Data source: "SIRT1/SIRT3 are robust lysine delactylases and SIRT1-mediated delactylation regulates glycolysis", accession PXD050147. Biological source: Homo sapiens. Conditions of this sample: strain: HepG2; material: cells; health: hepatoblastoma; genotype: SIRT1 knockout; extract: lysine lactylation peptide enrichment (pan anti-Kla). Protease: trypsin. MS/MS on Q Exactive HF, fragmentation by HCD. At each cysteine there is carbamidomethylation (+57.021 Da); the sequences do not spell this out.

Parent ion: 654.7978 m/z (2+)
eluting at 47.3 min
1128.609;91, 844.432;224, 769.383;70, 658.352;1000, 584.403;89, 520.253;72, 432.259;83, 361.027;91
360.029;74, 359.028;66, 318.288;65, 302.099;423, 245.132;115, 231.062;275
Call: DDAYWPEGK(lac)R (high, 85%) / something else (very low, 15%)
Precursor mass error: +2.2 ppm; Share of listed intensity explained: 73%; Backbone bonds with an ion: 5 of 9; From protein: Scaffold attachment factor B2 (SAFB2, Q14151); Residues whose order the peaks leave open: P6-E7, G8-R10
What each peak is: 432.259: y3 +GK(lac)R; 658.352: y5 +PE; 844.432: y6 +W; 231.062: b2 +DD; 302.099: b3 +A